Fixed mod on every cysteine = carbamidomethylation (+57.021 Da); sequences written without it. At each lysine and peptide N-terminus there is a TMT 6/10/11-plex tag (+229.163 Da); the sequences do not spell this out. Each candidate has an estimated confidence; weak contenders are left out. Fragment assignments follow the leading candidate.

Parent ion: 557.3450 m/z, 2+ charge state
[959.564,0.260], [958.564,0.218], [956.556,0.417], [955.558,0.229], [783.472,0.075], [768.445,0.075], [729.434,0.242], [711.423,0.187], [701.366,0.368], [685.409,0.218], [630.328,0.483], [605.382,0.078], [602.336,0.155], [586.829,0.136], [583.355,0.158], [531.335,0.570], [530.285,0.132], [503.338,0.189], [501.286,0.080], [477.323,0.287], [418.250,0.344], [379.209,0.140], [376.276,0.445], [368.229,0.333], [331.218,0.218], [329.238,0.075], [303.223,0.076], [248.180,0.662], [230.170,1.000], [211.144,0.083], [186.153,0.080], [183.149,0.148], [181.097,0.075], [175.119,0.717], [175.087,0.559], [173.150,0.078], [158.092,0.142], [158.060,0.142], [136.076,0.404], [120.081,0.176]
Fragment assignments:
175.119 y1 +R
583.355 y5
783.472 y7 +SL
331.218 b1 +T
418.250 b2 +S
531.335 b3 +L
729.434 b5 +PT
158.092 y1-NH3
368.229 y3-NH3
711.423 b5-H2O
303.223 a1
503.338 a3
230.170 intact tag
Match: TSLPTPLR
Reliability: secure
Monoisotopic mass: 1112.6756 Da
Mass error: -0.2 ppm
Share of listed intensity explained: 41%
Bonds covered: 5 of 7
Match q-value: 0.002
Protein's organism: Homo sapiens
Order not fixed by the main ion series: P4-T5, P6-L7

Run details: The specimen is from Homo sapiens. Conditions of this sample: material: lung tissue; clinical group: never-smoker lung adenocarcinoma without EGFR or ALK alteration; extract: tryptic peptides, high-pH reversed-phase fraction, global proteome; fraction: 5. Proteolysis was carried out with trypsin. The instrument was Q Exactive, and the fragmentation method was HCD.